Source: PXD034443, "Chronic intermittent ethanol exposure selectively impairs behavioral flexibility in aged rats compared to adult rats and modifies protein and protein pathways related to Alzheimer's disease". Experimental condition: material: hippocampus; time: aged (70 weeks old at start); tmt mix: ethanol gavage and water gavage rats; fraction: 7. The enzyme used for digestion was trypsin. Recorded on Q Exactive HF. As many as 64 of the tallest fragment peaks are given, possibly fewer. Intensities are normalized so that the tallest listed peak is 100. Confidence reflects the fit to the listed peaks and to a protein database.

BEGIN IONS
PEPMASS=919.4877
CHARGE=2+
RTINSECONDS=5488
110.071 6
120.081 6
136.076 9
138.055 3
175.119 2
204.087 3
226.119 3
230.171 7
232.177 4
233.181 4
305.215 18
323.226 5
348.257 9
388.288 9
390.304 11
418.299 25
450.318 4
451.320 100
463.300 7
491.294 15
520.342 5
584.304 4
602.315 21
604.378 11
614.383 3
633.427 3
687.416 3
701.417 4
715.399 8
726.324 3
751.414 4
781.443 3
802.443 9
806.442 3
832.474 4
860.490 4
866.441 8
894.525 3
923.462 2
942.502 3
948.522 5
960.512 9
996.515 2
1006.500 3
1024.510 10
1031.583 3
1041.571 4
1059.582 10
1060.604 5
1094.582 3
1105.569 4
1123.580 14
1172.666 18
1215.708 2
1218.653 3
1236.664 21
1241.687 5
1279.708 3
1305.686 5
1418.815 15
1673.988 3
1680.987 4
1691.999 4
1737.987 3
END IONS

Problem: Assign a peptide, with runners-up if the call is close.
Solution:
  (tmtpro)-WLM(ox)DGTVLC(triox)K(tmtpro) (high, 90%)

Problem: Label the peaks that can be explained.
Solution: 451.320 (y1); 602.315 (y2); 715.399 (y3); 491.294 (b1); 604.378 (b2); 751.414 (b3); 866.441 (b4); 923.462 (b5); 1024.510 (b6); 1123.580 (b7); 1236.664 (b8); 584.304 (y2-H2O); 687.416 (b3-CH4SO); 802.443 (b4-CH4SO); 960.512 (b6-CH4SO); 1006.500 (b6-H2O); 1059.582 (b7-CH4SO); 1105.569 (b7-H2O); 1172.666 (b8-CH4SO); 1218.653 (b8-H2O); 463.300 (a1); 996.515 (a6); 305.215 (cleaved tag)